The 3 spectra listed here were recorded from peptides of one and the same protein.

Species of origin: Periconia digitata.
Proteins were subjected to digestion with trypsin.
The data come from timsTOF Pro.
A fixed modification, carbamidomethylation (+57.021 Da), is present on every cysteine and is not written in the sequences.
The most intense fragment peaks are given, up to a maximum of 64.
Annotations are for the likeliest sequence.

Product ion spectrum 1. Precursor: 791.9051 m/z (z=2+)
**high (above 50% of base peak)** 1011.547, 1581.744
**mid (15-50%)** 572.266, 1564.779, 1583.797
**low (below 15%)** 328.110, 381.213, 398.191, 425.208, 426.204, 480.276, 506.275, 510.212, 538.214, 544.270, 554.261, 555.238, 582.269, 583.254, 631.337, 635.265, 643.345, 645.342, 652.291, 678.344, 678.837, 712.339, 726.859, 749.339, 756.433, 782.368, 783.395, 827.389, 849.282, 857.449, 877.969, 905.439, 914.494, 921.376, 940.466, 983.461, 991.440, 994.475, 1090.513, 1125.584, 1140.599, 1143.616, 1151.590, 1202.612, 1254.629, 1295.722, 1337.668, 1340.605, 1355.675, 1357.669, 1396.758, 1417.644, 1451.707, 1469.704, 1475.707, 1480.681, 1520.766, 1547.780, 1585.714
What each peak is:
y(3) 381.21
b(4)-H2O 425.21
b(4)-NH3 426.20
y(4) 480.28
y(9)^2 506.28
a(5) 544.27
b(5)-H2O 554.26
b(5)-NH3 555.24
b(5) 572.27
y(5) 643.35
b(6)-NH3 652.29
y(12)^2 678.34
y(13)-NH3^2 726.86
y(6) 756.43
parent-NH3^2 783.40
b(8) 827.39
y(8) 914.49
b(9) 940.47
y(9) 1011.55
y(10) 1140.60
b(11) 1202.61
y(11) 1254.63
y(12)-H2O 1337.67
y(12) 1355.68
y(13)-H2O 1451.71
y(13) 1469.70
Peptide call: LNTNEPGTIYVSFK, 0.99

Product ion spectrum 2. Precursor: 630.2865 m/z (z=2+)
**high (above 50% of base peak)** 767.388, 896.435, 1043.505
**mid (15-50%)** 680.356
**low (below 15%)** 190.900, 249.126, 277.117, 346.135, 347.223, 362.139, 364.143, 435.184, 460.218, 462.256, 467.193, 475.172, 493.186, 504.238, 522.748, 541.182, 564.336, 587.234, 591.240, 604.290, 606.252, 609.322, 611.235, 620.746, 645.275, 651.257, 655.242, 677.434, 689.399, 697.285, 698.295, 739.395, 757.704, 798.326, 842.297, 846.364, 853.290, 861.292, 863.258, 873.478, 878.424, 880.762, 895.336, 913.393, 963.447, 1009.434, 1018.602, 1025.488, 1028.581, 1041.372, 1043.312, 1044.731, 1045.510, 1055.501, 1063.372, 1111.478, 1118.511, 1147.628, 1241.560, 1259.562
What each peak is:
internal-FE 277.12
b(3)-H2O 346.14
y(3) 347.22
b(3) 364.14
internal-FESA 435.18
y(4) 462.26
b(4)-H2O 475.17
b(4) 493.19
y(5) 609.32
b(6) 651.26
y(6) 680.36
y(7) 767.39
b(7) 798.33
y(8)-H2O 878.42
b(8)-H2O 895.34
y(8) 896.44
y(9)-H2O 1025.49
y(9) 1043.51
Peptide call: DTFESAFDISK, 0.99

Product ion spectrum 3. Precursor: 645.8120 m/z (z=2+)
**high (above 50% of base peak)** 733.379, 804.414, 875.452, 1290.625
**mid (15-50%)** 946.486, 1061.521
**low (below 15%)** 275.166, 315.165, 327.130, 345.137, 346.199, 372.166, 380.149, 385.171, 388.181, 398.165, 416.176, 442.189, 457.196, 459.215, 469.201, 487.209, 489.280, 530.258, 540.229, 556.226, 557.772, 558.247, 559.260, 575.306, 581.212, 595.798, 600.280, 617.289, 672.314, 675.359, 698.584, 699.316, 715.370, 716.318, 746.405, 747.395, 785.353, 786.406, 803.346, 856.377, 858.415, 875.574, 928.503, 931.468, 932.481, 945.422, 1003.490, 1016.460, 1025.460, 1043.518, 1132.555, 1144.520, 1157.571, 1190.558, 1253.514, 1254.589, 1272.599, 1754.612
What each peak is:
y(2) 275.17
y(7)-NH3^2 315.17
b(4)-H2O 327.13
b(4) 345.14
a(5) 388.18
b(5)-H2O 398.17
b(5) 416.18
a(6) 459.22
b(6)-H2O 469.20
b(6) 487.21
b(7)-H2O 540.23
y(13)-H2O^2 557.77
b(7) 558.25
y(6) 575.31
y(8)-H2O 715.37
b(9) 716.32
y(8) 733.38
y(9)-H2O 786.41
b(10) 803.35
y(9) 804.41
b(11)-H2O 856.38
y(10)-NH3 858.42
y(10) 875.45
b(12) 945.42
y(11) 946.49
b(13) 1016.46
y(12)-H2O 1043.52
y(12) 1061.52
y(13) 1132.56
b(14) 1144.52
parent 1290.63
Peptide call: TGADAAASASAAAQK, 0.99

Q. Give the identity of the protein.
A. Coatomer subunit gamma (PDIGIT_LOCUS10839, A0A9W4ULW2).

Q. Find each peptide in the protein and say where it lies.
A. DTFESAFDISK (588-598), TGADAAASASAAAQK (635-649), LNTNEPGTIYVSFK (738-751).

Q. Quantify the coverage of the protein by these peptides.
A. In residues: 40 of 915, or 4%.